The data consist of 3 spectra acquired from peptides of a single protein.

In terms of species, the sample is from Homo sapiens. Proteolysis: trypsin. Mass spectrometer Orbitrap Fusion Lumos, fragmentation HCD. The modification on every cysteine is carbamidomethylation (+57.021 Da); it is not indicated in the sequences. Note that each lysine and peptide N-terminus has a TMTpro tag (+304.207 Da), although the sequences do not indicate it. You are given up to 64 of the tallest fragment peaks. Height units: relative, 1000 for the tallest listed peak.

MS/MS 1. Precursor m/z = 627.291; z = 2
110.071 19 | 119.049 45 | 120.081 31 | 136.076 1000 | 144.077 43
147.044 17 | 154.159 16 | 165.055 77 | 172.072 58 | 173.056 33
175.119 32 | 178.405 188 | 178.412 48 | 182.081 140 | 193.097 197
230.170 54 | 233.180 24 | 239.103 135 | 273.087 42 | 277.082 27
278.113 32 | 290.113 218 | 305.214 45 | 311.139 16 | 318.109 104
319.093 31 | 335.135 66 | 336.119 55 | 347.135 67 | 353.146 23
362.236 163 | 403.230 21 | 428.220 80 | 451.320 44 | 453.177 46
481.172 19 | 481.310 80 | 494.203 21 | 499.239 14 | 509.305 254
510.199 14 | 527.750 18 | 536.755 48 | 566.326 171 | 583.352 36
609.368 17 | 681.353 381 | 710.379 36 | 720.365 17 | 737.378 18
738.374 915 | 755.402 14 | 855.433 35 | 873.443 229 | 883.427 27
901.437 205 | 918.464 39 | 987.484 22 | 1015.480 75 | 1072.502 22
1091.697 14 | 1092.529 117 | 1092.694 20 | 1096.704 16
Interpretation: GFGDGYNGY, confident
Peak annotations:
Imm-Y	136.076
b5	738.374
b4	681.353
b2	509.305
a6	873.443
b6	901.437
b3	566.326
b1	362.236
y1	182.081
y2	239.103
a2	481.310
b7	1015.480
y3-H2O	335.135
internal-NG	172.072
y3-NH3	336.119
whole tag	305.214
internal-NG-CO	144.077
a5	710.379
internal-GD	173.056
internal-YN	278.113
Imm-F	120.081
b6-H2O	883.427
y3	353.146
a7	987.484
b8	1072.502
b5-H2O	720.365

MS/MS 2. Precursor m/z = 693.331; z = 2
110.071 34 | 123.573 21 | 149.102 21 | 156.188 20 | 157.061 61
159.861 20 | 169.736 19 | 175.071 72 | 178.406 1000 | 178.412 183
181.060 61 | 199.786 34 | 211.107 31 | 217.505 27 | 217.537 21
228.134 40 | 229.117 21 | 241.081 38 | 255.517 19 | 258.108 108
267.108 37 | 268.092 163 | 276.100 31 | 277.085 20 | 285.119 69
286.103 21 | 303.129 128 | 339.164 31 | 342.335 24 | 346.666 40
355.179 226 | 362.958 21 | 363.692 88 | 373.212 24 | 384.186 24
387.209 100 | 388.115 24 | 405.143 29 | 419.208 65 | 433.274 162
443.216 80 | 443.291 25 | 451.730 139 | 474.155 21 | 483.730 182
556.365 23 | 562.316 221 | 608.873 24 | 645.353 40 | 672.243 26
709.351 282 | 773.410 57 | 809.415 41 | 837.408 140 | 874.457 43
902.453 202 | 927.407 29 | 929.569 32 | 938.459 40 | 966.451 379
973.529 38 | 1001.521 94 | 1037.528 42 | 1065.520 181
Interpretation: QEM(+15.99)QEVQSS, confident
Peak annotations:
b5	966.451
b3	709.351
b2	562.316
b5-CH4SO	902.453
b6	1065.520
b1	433.274
b4	837.408
y3-H2O	303.129
b6-CH4SO	1001.521
y2-H2O	175.071
b4-CH4SO	773.410
a6	1037.528
a4	809.415
b3-CH4SO	645.353
a5	938.459
internal-EM(+15.99)Q	405.143

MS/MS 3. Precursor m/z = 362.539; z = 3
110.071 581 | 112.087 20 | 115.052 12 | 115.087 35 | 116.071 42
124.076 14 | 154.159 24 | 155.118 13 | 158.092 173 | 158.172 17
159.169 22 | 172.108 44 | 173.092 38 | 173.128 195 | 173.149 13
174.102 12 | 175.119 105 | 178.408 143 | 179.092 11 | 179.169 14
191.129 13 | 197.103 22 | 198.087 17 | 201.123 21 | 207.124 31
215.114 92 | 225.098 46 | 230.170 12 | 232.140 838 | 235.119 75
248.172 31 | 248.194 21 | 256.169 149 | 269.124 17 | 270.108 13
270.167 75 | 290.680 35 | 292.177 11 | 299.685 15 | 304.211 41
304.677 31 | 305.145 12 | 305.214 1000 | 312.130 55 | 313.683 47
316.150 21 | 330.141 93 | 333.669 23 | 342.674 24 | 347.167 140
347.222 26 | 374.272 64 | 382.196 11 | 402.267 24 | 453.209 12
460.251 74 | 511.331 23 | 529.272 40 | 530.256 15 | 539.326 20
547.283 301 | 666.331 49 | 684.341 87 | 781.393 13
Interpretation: PHSIDGR, confident
Peak annotations:
whole tag	305.214
y2	232.140
Imm-H	110.071
y5	547.283
internal-SI-CO	173.128
y1-NH3	158.092
y3	347.167
y1	175.119
y3-NH3	330.141
y2-NH3	215.114
y6	684.341
b2^2	270.167
y4	460.251
a1	374.272
y6-H2O	666.331
b3^2	313.683
internal-HS	225.098
y5-H2O	529.272
b3-H2O^2	304.677
y6^2	342.674
b1	402.267
y6-H2O^2	333.669
a2	511.331
internal-HS-CO	197.103
internal-SID	316.150
internal-SI	201.123
b2	539.326
Imm-R-NH3	112.087
y5-NH3	530.256
internal-HSID	453.209

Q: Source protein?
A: Heterogeneous nuclear ribonucleoproteins A2/B1 (HNRNPA2B1, P22626).

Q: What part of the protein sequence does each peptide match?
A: PHSIDGR (83-89), QEMQEVQSS (191-199), GFGDGYNGY (239-247).

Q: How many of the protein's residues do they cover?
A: In residues: 25 of 353, or 7%.